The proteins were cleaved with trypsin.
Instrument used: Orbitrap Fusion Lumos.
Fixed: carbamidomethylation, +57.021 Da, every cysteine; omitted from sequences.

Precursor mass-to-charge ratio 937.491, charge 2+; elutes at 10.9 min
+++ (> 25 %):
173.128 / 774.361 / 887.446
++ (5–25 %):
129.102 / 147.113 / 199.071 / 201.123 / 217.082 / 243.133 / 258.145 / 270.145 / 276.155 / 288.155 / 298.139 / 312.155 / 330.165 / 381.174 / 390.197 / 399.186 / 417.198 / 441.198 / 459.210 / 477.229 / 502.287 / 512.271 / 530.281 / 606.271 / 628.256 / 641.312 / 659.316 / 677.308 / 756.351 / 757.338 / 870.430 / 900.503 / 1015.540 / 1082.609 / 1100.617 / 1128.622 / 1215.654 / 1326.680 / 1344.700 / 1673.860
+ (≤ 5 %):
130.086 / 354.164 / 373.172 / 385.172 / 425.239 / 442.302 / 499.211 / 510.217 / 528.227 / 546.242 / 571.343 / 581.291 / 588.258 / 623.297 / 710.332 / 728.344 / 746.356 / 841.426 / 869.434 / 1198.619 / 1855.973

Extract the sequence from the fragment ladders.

A neutral mass of 1872.967 Da follows from the precursor at m/z 937.491 with charge 2+.

y ladder from the C-terminus, baseline water + proton = 19.018:
y1 147.113: +128.095 = K
y2 276.155: +129.042 = E
y3 390.197: +114.042 = N
y4 477.229: +87.032 = S
y5 606.271: +129.042 = E
y6 677.308: +71.037 = A
y7 774.361: +97.053 = P
y8 887.446: +113.085 = L/I
y9 1015.540: +128.094 = K
y10 1128.622: +113.082 = L/I
y11 1215.654: +87.032 = S
y12 1344.700: +129.046 = E
y ion 1673.860: +329.160 = a gap, left open
Last y ion to MH+: 200.11 = perhaps L/I + S, or T + V (order unknown)

b fragments, read from the N-terminus, starting with one proton (1.007):
b2 201.123: +200.116 = perhaps L/I + S, or T + V (order unknown)
b3 288.155: +87.032 = S
b4 417.198: +129.043 = E
b5 530.281: +113.083 = L/I
b7 746.356: +216.075 = perhaps D + T, or E + S (order unknown)
b ion 1100.617: +354.261 = a gap, left open

That gives [200.116 Da]SELESLKLPAESNEK; these steps do not settle the rest. Each L may be isoleucine.

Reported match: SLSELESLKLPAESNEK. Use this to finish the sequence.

200.116 Da is SL, whose residues add up to 200.116.
Its calculated mass is 1872.968 Da, and the precursor gives 1872.967.

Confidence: confident, 99%
Peak annotations: y1-18 = 129.102, y1-17 = 130.086, y1 = 147.113, a2 = 173.128, internal SE-18 = 199.071, b2 = 201.123, internal SE = 217.082, internal EL = 243.133, y2-18 = 258.145, b3-18 = 270.145, y2 = 276.155, b3 = 288.155, internal PAE = 298.139, internal LSE-18 = 312.155, internal LSE = 330.165, y3-17 = 373.172, internal PAES = 385.172, y3 = 390.197, b4-18 = 399.186, b4 = 417.198, internal SLKL = 442.302, internal SELE = 459.210, y4 = 477.229, internal PAESN = 499.211, a5 = 502.287, b5-18 = 512.271, b5 = 530.281, y5-18 = 588.258, y5 = 606.271, internal PAESNE = 628.256, b6-18 = 641.312, y6 = 677.308, b7-18 = 728.344, b7 = 746.356, y7-18 = 756.351, y7-17 = 757.338, y7 = 774.361, b8-18 = 841.426, y8-18 = 869.434, y8 = 887.446, y9 = 1015.540, b10-18 = 1082.609, b10 = 1100.617, y10 = 1128.622, y11-17 = 1198.619, y11 = 1215.654, y12-18 = 1326.680, y12 = 1344.700, y15 = 1673.860